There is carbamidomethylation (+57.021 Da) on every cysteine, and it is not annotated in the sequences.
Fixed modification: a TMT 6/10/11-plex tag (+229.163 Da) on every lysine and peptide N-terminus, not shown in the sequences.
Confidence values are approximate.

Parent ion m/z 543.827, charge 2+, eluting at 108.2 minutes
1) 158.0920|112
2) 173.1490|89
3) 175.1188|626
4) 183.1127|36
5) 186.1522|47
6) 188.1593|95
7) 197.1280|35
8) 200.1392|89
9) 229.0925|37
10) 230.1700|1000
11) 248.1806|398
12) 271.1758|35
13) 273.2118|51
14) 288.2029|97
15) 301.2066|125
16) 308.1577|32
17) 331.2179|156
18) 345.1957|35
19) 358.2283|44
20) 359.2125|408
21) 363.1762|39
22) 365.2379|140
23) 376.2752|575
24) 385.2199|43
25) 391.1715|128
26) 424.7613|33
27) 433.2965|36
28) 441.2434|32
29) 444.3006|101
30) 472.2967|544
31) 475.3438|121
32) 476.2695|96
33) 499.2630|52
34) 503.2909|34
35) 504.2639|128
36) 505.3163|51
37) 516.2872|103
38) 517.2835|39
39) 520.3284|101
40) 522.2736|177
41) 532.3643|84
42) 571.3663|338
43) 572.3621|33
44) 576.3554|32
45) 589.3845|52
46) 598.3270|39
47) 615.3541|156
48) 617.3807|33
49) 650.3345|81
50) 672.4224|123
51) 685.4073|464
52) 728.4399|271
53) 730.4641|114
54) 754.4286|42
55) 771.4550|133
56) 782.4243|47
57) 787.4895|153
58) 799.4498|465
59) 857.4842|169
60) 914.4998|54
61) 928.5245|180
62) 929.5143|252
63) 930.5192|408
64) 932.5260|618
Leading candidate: EIVNNIR
ID confidence: very likely
Next best: EIVNNLR (long shot)
Elemental formula: C44[13C]4H84N13[15N]O14
Monoisotopic mass: 1085.6396 Da
Matched intensity: 50%
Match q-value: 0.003
Neutral mass: 1085.639 Da
What each peak is, assuming the first: whole tag (230.1700), y1 (175.1188), b2 (472.2967), b5 (799.4498), b4 (685.4073), b1 (359.2125), b3 (571.3663), y6 (728.4399), y5 (615.3541), a1 (331.2179), a5 (771.4550), y1-NH3 (158.0920), y4 (516.2872), a2 (444.3006), y2 (288.2029), y4-NH3 (499.2630), b5-NH3 (782.4243), y3-NH3 (385.2199), y5-NH3 (598.3270), y2-NH3 (271.1758), internal IVNN (441.2434)

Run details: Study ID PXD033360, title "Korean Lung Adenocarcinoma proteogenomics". Derived from Homo sapiens. Sample details: material: lung tissue; clinical group: never-smoker lung adenocarcinoma without EGFR or ALK alteration; extract: tryptic peptides, high-pH reversed-phase fraction, global proteome; fraction: 14. The digest was prepared with trypsin. Spectra were acquired by HCD fragmentation; the instrument was Q Exactive.